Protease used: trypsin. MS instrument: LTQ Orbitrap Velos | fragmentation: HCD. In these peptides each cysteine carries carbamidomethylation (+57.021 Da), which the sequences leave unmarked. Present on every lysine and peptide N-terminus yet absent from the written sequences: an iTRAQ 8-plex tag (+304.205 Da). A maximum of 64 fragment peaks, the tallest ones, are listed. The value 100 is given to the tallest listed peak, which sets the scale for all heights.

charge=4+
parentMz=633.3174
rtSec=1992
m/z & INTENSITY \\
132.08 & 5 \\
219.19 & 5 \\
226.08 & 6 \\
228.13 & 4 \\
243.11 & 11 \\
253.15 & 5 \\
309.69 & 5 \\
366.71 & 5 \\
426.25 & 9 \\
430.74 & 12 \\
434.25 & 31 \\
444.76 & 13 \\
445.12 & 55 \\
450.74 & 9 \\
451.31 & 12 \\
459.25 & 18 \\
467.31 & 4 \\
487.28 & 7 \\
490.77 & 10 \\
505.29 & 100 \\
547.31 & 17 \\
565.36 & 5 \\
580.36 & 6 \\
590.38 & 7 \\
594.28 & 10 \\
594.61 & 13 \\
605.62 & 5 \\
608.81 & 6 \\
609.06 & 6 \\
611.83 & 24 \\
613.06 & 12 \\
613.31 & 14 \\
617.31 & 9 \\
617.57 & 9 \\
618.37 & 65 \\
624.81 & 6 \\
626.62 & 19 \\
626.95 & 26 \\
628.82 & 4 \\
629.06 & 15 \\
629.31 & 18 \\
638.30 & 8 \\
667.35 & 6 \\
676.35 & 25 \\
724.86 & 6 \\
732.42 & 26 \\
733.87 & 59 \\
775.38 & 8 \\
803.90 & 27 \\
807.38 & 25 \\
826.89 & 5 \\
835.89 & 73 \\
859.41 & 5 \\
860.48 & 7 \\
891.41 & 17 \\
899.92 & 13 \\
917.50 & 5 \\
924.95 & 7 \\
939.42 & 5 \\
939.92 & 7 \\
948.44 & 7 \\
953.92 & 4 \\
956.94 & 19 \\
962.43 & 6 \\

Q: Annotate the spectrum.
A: int. IN at 228.13 | int. NQ at 243.11 | y4++ at 426.25 | b1 at 434.25 | y1 at 451.31 | b2-H2O at 487.28 | y5++ at 490.77 | b2 at 505.29 | y6++ at 547.31 | y2 at 580.36 | a3 at 590.38 | y7++ at 611.83 | precursor-CH4SO++++ at 617.31 | precursor-CH4SO++++ M+1 at 617.57 | b3 at 618.37 | precursor-H2O++++ at 628.82 | precursor-NH3++++ at 629.06 | precursor-NH3++++ M+1 at 629.31 | y13+++ at 638.30 | y8-H2O++ at 667.35 | y8++ at 676.35 | y9-H2O++ at 724.86 | b4 at 732.42 | y9++ at 733.87 | y10-CH4SO++ at 775.38 | y11-CH4SO++ at 803.90 | y10++ at 807.38 | y11-H2O++ at 826.89 | y11++ at 835.89 | b5 at 860.48 | y12-NH3++ at 891.41 | y12++ at 899.92 | b6 at 917.50 | y13-CH4SO++ at 924.95 | y13-NH3++ at 948.44 | y13++ at 956.94

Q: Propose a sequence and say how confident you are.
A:
1. EAINQGM[+15.9949]DEELERDEK - 99%

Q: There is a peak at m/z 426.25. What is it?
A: The annotation at m/z 426.25 is y4++, which stands for the last 4 residues (RDEK), charge 2+.